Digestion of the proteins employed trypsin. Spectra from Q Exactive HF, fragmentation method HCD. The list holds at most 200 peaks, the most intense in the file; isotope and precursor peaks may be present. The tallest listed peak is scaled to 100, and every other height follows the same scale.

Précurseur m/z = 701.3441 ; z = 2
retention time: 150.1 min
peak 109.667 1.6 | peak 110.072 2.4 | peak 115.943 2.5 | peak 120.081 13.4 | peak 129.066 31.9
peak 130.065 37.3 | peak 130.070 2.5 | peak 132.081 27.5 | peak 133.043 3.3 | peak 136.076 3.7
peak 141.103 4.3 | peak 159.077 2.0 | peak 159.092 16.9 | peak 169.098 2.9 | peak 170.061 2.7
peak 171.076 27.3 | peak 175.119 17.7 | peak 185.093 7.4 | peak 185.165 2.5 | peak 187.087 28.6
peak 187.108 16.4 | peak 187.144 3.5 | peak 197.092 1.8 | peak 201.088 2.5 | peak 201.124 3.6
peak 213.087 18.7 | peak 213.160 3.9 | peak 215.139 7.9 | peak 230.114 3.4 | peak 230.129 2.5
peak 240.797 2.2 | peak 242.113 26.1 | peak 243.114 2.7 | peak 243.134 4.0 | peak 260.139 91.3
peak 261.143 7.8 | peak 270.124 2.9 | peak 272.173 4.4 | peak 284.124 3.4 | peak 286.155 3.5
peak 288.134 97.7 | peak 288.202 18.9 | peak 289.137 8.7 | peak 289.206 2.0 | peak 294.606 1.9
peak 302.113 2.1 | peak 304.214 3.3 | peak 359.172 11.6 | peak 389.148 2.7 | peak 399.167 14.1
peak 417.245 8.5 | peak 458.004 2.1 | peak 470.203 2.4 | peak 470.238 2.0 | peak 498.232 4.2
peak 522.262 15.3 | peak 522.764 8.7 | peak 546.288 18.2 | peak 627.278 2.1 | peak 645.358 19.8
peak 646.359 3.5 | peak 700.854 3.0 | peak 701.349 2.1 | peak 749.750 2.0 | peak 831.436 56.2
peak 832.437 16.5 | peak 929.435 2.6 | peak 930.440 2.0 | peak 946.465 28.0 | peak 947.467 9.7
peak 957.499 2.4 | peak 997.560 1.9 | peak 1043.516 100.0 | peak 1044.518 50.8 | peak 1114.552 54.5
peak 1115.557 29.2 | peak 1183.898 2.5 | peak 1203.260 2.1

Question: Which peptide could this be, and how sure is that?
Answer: TWAPDWVEELR
Confidence in the match: very high, 99%

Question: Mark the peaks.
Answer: 175.119 [y(1)], 288.202 [y(2)], 417.245 [y(3)], 546.288 [y(4)], 645.358 [y(5)], 831.436 [y(6)], 946.465 [y(7)], 1043.516 [y(8)], 522.262 [y(8)²⁺], 1114.552 [y(9)], 288.134 [b(2)], 359.172 [b(3)], 929.435 [y(7)-NH3], 270.124 [b(2)-H2O], 260.139 [a(2)], 141.103 [internal AP-CO], 169.098 [internal AP], 185.093 [internal PD-CO], 213.087 [internal PD], 215.139 [internal EL-CO], 243.134 [internal EL], 284.124 [internal APD], 286.155 [internal WV], 302.113 [internal DW], 399.167 [internal PDW], 470.203 [internal WAPD], 498.232 [internal PDWV], 627.278 [internal PDWVE], 159.092 [immonium W], 261.143 [a(2) iso1], 289.137 [b(2) iso1], 289.206 [y(2) iso1], 522.764 [y(8)²⁺ iso1], 646.359 [y(5) iso1], 832.437 [y(6) iso1], 930.440 [y(7)-NH3 iso1], 947.467 [y(7) iso1], 1044.518 [y(8) iso1], 1115.557 [y(9) iso1]